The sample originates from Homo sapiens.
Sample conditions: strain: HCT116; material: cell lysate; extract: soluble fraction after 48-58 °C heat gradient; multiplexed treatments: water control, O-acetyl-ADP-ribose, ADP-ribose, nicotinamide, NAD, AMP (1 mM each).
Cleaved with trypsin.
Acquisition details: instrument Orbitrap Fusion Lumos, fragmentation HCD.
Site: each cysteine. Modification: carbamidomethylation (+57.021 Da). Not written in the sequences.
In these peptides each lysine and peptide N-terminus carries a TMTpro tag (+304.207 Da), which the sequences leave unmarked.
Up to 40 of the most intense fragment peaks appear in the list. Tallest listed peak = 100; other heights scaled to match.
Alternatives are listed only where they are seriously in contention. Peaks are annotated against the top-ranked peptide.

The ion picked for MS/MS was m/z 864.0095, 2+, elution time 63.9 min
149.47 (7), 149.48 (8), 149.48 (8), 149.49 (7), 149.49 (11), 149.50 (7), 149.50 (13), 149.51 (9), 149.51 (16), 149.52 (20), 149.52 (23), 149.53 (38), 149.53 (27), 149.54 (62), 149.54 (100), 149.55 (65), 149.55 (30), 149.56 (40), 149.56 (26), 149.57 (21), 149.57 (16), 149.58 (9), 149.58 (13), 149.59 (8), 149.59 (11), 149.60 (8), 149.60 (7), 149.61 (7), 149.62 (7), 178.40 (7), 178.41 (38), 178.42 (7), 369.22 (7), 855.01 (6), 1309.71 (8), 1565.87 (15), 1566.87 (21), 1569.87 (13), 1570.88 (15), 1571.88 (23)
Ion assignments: y3 369.22; parent-H2O^2+ 855.01; y12 1309.71
Possible identities:
1. LEGQETLLGLPPR, probability 60%
2. anything else, probability 40%